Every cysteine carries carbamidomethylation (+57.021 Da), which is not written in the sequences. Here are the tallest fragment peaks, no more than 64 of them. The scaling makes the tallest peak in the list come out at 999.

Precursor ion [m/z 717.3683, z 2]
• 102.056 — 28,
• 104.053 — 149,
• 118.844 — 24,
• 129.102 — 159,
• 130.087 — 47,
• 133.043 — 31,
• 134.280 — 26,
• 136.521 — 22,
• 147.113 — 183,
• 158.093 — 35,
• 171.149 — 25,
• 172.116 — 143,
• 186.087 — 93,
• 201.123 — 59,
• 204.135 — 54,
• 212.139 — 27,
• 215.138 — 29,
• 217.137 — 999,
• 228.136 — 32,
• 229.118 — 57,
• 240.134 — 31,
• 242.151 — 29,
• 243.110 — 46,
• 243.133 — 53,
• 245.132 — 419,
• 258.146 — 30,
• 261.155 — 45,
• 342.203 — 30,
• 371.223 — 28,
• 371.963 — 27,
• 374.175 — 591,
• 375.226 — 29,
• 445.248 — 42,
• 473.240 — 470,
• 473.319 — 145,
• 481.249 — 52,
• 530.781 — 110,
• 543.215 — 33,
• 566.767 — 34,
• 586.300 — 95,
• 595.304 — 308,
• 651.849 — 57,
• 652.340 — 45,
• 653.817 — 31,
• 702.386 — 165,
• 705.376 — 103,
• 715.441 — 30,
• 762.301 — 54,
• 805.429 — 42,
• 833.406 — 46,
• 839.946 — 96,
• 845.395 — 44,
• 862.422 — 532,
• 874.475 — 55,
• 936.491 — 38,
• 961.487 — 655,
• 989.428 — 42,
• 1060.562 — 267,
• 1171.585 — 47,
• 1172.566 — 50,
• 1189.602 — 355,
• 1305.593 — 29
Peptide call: MIEVVCNDRLGK (0.99)
PTMs: only the fixed ones
Theoretical neutral mass: 1432.7167 Da
Precursor error: +3.8 ppm
Protein: Ubiquitin-like protein 5 (UBL5, Q9BZL1)
Species: Homo sapiens
Observed mass: 1432.722 Da
Peak assignments: {"a2": 217.137, "y8": 961.487, "b3": 374.175, "y7": 862.422, "b4": 473.240, "b2": 245.132, "y10": 1189.602, "y10++": 595.304, "y9": 1060.562, "y1": 147.113, "y6": 702.386, "y1-H2O": 129.102, "imm(M)": 104.053, "y4": 473.319, "y9++": 530.781, "y10-H2O++": 586.300, "internal EV-CO": 201.123, "internal EV": 229.118, "y11++": 651.849, "y2": 204.135, "internal IE": 243.133, "y8++": 481.249, "y10-NH3": 1172.566, "y10-H2O": 1171.585, "y1-NH3": 130.087, "y7-NH3": 845.395, "a4": 445.248, "imm(C(cam))": 133.043, "internal IEV": 342.203, "internal IE-CO": 215.138, "imm(E)": 102.056}

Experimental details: Sample from Homo sapiens. Sample details: material: colorectal tissue, microdissected cells (FFPE); clinical group: cancer. Digestion of the proteins employed trypsin. Method used for fragmentation: HCD.